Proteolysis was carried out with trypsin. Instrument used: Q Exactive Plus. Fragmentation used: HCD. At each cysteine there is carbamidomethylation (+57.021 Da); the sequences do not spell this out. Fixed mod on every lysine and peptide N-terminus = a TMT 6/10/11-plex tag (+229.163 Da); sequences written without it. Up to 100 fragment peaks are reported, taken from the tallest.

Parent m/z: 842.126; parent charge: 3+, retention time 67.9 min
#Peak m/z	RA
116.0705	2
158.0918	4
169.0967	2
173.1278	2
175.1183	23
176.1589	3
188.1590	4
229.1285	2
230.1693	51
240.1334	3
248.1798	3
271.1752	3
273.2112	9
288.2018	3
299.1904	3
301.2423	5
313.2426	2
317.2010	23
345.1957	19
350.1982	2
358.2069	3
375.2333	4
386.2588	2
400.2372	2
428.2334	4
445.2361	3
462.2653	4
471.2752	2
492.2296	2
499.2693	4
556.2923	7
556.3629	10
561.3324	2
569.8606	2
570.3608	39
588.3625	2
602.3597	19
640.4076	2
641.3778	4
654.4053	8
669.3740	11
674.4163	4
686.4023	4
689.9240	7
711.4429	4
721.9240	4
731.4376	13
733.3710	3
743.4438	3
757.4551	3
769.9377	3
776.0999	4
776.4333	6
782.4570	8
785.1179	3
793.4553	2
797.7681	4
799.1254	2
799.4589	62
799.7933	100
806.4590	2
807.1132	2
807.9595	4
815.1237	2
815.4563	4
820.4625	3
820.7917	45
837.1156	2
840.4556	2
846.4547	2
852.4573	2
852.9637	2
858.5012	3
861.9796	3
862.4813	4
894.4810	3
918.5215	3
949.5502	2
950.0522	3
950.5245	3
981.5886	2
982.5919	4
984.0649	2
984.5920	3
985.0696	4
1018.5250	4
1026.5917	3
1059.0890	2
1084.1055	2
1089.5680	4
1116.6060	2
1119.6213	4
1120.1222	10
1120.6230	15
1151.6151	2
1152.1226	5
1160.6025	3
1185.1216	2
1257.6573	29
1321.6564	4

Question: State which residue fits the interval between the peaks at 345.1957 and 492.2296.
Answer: The spacing of 147.0339 matches methionine (M) with oxidation, whose residue mass is 147.0354.

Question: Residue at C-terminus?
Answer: Arginine, symbol R.

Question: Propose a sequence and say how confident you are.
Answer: DM(ox)AGLLKPAACTM(ox)LVSSLR
Estimated probability: 99%
Other contenders: none

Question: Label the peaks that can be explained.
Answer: y1 = 175.1183 | y2 = 288.2018 | y3 = 375.2333 | y4 = 462.2653 | y5 = 561.3324 | y6 = 674.4163 | y12 = 1321.6564 | b1 = 345.1957 | b2 = 492.2296 | b5 = 733.3710 | b6 = 846.4547 | b7(2+) = 602.3597 | b9(2+) = 686.4023 | b10(2+) = 721.9240 | b12(2+) = 852.4573 | y1-NH3 = 158.0918 | y2-NH3 = 271.1752 | y3-NH3 = 358.2069 | y4-NH3 = 445.2361 | y7-CH4SO = 757.4551 | y8-CH4SO = 858.5012 | y9-CH4SO = 1018.5250 | y10-CH4SO = 1089.5680 | y11-CH4SO = 1160.6025 | y12-CH4SO = 1257.6573 | b2-CH4SO = 428.2334 | b3-CH4SO = 499.2693 | b4-CH4SO = 556.2923 | b5-CH4SO = 669.3740 | b6-CH4SO = 782.4570 | a1 = 317.2010 | parent-CH4SO(3+) = 820.7917 | cleaved tag = 230.1693 | b12(2+) 13C = 852.9637